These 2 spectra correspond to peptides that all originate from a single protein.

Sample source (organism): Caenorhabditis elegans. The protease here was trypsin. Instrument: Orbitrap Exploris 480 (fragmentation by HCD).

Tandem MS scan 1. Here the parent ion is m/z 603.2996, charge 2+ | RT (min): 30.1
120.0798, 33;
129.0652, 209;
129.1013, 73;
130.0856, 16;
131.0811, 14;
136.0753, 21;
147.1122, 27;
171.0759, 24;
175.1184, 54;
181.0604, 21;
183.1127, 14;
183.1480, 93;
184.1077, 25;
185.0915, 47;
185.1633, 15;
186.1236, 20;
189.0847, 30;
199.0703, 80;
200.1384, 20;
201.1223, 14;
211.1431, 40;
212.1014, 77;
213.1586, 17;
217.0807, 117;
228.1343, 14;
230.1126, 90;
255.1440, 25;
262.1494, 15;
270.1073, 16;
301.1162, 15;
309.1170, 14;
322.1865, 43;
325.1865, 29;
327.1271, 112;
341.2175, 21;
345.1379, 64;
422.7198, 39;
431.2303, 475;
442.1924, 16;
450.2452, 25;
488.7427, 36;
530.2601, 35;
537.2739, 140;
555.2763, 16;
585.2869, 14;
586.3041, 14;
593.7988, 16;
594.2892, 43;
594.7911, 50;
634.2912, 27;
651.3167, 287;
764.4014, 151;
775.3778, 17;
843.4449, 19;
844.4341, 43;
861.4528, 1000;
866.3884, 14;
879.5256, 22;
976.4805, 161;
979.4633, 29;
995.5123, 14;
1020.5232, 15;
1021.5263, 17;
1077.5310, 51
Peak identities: [(120.0798, "imm(F)"), (129.0652, "b2"), (175.1184, "y1"), (183.1480, "internal PL-28"), (189.0847, "internal TD-28"), (199.0703, "internal TD-18"), (200.1384, "internal LN-28"), (211.1431, "internal PL"), (212.1014, "b3-18"), (217.0807, "internal TD"), (228.1343, "internal LN"), (230.1126, "b3"), (322.1865, "y2"), (325.1865, "internal PLN"), (327.1271, "b4-18"), (345.1379, "b4"), (422.7198, "y7-17^2"), (431.2303, "y7^2"), (442.1924, "b5"), (450.2452, "y3"), (488.7427, "y8^2"), (530.2601, "y9-18^2"), (537.2739, "y4"), (555.2763, "b6"), (594.2892, "p-18^2"), (594.7911, "p-17^2"), (634.2912, "y5-17"), (651.3167, "y5"), (764.4014, "y6"), (843.4449, "y7-18"), (844.4341, "y7-17"), (861.4528, "y7"), (866.3884, "b9-18"), (976.4805, "y8"), (1077.5310, "y9")]
Candidate sequences:
#1 GATDPLNSQFR (confidence 0.99)

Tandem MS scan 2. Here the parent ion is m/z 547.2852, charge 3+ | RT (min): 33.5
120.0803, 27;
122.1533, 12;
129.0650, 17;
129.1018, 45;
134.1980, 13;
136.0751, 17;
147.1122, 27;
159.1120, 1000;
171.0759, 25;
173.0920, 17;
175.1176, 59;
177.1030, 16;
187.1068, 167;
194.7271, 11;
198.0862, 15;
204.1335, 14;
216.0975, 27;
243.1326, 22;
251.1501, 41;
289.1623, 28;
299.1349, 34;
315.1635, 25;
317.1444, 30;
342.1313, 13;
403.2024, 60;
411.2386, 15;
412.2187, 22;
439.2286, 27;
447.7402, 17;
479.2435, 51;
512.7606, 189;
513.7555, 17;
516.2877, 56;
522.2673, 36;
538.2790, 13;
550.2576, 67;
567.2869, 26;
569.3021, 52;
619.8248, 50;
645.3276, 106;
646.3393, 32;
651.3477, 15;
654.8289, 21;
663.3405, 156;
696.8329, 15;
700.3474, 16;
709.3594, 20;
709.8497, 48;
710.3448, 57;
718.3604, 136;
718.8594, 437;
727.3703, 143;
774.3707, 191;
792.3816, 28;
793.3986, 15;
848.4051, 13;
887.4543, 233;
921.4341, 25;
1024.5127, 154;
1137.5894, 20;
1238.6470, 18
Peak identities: [(159.1120, "a2"), (175.1176, "y1"), (187.1068, "b2"), (198.0862, "internal QS-18"), (216.0975, "internal QS"), (243.1326, "internal LE"), (251.1501, "internal LH"), (289.1623, "y2"), (299.1349, "internal QST-18"), (315.1635, "b3"), (317.1444, "internal QST"), (403.2024, "y3"), (439.2286, "internal STLH"), (512.7606, "y8^2"), (516.2877, "y4"), (569.3021, "y9^2"), (619.8248, "y10^2"), (645.3276, "y5"), (654.8289, "y11-17^2"), (663.3405, "y11^2"), (718.3604, "y12-18^2"), (718.8594, "y12-17^2"), (727.3703, "y12^2"), (774.3707, "y6"), (887.4543, "y7"), (1024.5127, "y8"), (1137.5894, "y9"), (1238.6470, "y10")]
Candidate sequences:
#1 SVQSTLHLEELNNR (confidence 0.99)

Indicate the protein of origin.
mRNA transport homolog 4 (mtr-4, Q23223).

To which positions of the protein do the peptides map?
GATDPLNSQFR (541-551), SVQSTLHLEELNNR (826-839).

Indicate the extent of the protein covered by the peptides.
2% of the protein: 25 of 1026 residues.